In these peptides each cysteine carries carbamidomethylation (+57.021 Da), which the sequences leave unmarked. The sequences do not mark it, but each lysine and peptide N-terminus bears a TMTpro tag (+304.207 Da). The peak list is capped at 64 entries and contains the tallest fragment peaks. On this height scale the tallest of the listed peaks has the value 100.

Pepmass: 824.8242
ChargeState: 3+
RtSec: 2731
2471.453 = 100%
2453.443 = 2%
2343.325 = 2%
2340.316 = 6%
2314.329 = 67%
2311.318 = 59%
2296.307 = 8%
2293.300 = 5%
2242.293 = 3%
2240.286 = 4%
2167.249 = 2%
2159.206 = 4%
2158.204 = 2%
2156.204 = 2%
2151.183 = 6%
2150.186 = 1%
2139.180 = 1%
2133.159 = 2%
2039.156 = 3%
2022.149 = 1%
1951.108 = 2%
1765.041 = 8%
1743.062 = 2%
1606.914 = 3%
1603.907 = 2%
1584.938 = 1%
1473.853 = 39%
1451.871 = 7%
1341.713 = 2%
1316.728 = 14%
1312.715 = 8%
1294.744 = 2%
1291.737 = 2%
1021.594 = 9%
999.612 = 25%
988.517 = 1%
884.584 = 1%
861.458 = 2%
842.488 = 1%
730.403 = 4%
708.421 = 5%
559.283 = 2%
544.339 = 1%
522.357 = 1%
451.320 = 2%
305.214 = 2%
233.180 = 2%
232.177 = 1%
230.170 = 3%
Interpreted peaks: 305.214 tag ion, 451.320 y1, 522.357 y2, 708.421 y4, 884.584 b2, 999.612 b3, 1473.853 y8, 1765.041 b7, 1951.108 b9, 2022.149 b10
Possible peptides:
1) FKDPVKDGEAK, carrying a sodium ion in place of a proton (+21.982 Da) at an undetermined site	high
Protein: V-type proton ATPase catalytic subunit A (Atp6v1a, A0A1W2Q641)
Location: 632-642

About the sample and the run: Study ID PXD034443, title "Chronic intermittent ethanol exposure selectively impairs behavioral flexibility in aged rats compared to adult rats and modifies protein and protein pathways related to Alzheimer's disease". The sample under study is from Rattus norvegicus. Conditions of this sample: material: hippocampus; time: aged (70 weeks old at start); tmt mix: ethanol gavage and water gavage rats; fraction: 13. Digestion: trypsin. Run on Q Exactive HF.